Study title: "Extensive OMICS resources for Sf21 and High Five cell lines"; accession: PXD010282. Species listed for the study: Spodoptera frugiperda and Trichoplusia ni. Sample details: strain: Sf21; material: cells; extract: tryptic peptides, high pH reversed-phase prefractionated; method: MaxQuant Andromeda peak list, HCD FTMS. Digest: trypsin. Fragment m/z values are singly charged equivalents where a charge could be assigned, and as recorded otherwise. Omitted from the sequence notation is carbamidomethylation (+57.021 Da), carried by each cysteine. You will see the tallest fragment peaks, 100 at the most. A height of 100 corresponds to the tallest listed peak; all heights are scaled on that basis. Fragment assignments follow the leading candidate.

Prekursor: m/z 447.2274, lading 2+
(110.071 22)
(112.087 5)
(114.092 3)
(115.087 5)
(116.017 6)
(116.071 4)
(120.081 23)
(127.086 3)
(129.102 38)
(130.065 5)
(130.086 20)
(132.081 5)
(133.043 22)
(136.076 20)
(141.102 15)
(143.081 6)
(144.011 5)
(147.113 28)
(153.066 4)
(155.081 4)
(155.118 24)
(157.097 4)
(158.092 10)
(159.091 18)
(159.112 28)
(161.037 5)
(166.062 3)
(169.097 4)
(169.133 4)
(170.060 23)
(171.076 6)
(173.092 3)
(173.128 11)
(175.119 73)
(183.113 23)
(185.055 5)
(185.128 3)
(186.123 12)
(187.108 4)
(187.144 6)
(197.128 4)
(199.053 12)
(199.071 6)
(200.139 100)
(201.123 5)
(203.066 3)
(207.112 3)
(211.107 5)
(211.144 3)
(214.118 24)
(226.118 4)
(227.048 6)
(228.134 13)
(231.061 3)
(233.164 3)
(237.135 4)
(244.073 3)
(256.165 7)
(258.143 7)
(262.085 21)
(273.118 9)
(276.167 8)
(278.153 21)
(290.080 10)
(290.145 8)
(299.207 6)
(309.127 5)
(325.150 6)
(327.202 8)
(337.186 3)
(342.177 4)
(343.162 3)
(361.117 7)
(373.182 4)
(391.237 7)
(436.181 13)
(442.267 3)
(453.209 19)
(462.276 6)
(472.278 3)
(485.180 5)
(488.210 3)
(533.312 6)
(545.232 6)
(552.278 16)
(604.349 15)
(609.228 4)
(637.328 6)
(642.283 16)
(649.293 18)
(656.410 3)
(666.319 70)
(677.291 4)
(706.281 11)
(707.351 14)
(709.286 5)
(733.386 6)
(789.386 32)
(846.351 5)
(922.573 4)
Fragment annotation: 112.087 [Imm-R-NH3] | 136.076 [Imm-Y] | 158.092 [y(1)-NH3] | 175.119 [y(1)] | 200.139 [a(2)] | 211.107 [b(2)-NH3] | 228.134 [b(2)] | 273.118 [y(2)-NH3] | 290.145 [y(2)] | 325.150 [b(3)-NH3] | 327.202 [int INV] | 342.177 [b(3)] | 436.181 [y(3)-NH3] | 453.209 [y(3)] | 552.278 [y(4)] | 649.293 [y(5)-NH3] | 666.319 [y(5)]
Leading candidate: NINVYDR
Confidence: almost certain
Chemical formula: C38H60N12O13 | Calculated mass: 892.4403 Da | Share of listed intensity explained: 34% | Bond coverage: 5 of 6 | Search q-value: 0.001 | Neutral mass: 892.440 Da | Stretches of unproven order: N1-I2